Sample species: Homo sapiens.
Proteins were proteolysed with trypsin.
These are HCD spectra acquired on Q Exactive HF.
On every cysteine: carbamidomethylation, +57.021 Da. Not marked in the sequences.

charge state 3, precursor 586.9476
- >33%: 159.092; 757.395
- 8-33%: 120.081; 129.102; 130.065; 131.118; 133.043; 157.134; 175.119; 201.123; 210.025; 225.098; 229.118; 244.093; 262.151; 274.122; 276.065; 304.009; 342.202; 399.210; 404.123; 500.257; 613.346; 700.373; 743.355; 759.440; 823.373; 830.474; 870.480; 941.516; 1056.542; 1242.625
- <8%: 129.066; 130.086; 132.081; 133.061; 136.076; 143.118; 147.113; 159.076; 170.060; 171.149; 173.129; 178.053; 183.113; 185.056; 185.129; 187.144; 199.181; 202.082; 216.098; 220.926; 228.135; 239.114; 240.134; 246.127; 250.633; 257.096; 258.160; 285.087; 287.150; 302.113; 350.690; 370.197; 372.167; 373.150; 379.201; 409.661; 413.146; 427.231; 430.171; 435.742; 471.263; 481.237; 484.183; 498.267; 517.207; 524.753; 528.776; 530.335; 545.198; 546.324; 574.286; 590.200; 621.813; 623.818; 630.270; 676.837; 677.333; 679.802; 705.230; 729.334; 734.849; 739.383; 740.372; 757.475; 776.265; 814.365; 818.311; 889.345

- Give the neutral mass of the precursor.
  First m/z − 1.00728, then × 3: 1757.821 Da.

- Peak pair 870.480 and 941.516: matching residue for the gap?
  The residue matching the gap of 71.036 is alanine (A), residue mass 71.037.

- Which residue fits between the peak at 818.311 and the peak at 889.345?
  Subtraction gives 71.034, which matches the residue mass of alanine (A) (71.037).

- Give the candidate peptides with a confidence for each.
  ICDQWDALGSLTHSR
Certainty: firm
Lower-ranked matches: none found

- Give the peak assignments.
  Imm-C(cam) (133.043); internal AL-CO (157.134); Imm-W (159.092); internal SL-CO (173.129); y1 (175.119); internal SL-H2O (183.113); internal AL (185.129); internal SL (201.123); internal DQ-CO (216.098); internal HS (225.098); internal TH (239.114); internal DQ (244.093); a2 (246.127); y4++ (250.633); y2 (262.151); b2 (274.122); internal CD (276.065); internal WD (302.113); y6++ (350.690); y7-H2O++ (370.197); internal WDA (373.150); y7++ (379.201); y3 (399.210); internal CDQ (404.123); y8-NH3++ (427.231); internal DQW (430.171); y8++ (435.742); y9++ (471.263); y4 (500.257); b4 (517.207); y10++ (528.776); internal DQWD (545.198); internal CDQW (590.200); y5 (613.346); y11++ (621.813); y12-H2O++ (676.837); y12-NH3++ (677.333); y6 (700.373); y13-NH3++ (734.849); y7-H2O (739.383); y7-NH3 (740.372); y13++ (743.355); y7 (757.395); y14-H2O++ (814.365); b6 (818.311); y14++ (823.373); y8 (870.480); b7 (889.345); y9 (941.516); y10 (1056.542); y11 (1242.625)

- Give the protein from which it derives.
  Alpha-actinin-4 (ACTN4, O43707), residues 498 to 512.